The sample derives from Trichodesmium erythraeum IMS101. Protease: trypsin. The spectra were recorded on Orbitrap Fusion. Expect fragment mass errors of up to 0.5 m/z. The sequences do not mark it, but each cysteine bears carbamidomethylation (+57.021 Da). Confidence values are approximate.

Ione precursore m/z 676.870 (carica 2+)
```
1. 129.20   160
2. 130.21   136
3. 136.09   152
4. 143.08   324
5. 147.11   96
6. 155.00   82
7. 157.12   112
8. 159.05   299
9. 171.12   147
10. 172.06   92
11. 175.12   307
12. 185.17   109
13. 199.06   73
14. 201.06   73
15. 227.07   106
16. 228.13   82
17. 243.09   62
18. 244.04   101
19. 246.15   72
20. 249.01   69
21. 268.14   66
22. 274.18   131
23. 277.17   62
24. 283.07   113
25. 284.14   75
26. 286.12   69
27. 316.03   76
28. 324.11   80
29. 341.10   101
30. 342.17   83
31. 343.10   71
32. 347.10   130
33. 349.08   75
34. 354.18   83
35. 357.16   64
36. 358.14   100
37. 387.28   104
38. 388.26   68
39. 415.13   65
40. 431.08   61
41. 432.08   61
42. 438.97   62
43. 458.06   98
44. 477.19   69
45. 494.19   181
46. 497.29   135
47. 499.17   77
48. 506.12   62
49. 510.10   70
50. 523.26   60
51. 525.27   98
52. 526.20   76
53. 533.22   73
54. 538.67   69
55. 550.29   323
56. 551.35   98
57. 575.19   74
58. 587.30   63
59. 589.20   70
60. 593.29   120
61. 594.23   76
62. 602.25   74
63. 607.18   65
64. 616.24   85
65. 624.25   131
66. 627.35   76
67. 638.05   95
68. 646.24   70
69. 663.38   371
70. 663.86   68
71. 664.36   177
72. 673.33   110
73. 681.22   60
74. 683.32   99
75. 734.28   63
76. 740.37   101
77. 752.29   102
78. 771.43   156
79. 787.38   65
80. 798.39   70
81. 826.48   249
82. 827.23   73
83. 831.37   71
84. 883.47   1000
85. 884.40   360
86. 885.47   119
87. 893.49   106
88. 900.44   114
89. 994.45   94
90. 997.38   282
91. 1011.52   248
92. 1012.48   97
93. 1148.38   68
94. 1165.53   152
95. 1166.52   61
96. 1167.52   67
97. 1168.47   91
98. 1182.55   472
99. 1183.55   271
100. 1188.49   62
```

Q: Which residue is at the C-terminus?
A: Arginine, i.e. R.

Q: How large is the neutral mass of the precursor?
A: Take the m/z, subtract 1.00728, multiply what remains by 2, and you get 1351.725 Da.

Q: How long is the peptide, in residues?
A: Its length is 12 residues.

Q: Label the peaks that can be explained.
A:
y1 +R: 175.12
y2 +V: 274.18
y3 +I: 387.28
y4 +Y: 550.29
y5 +L: 663.38
y6 +Y: 826.48
y7 +G: 883.47
y8 +Q: 1011.52
y10 +GN: 1182.55
b2 +AV: 171.12
b3 +G: 228.13
b4 +N: 342.17
y1-H2O: 157.12
y4-NH3: 533.22
y10-NH3: 1165.53
b4-H2O: 324.11
b6-NH3: 510.10
b7-NH3: 673.33
a2: 143.08
imm. Y: 136.09
y4 isotope: 551.35
y7 isotope: 884.40
y8 isotope: 1012.48
y10-NH3 isotope: 1166.52
y10 isotope: 1183.55

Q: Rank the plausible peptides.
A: AVGNQGYLYIVR, secure, 99%

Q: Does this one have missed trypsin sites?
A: None.

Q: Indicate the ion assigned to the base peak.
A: The peak at m/z 883.47 belongs to y7, i.e. the last 7 residues (GYLYIVR), charge 1+.

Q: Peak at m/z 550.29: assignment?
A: m/z: 550.29 | Ion: y4 | Description: the last 4 residues (YIVR), charge 1+